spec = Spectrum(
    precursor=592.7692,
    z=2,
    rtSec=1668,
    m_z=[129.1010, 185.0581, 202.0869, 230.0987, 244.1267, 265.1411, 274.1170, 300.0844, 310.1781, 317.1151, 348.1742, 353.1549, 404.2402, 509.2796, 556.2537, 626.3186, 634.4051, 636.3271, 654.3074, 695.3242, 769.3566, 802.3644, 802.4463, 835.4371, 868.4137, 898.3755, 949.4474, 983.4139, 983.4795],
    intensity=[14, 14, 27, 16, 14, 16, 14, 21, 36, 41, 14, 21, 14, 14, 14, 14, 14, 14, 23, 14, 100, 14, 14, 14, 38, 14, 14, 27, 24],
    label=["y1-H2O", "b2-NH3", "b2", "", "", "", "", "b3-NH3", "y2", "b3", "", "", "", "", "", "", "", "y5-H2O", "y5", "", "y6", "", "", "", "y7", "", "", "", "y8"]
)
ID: SNDVDSAWYK
Reliability: 99%
Mods: none
Calculated mass: 1183.5146 Da
Error: +7.8 ppm
Precursor neutral mass: 1183.524 Da

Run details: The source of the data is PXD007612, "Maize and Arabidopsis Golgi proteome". The study's record names Arabidopsis thaliana and Zea mays. Protease for the digest: trypsin. Instrument for these spectra: TripleTOF 5600.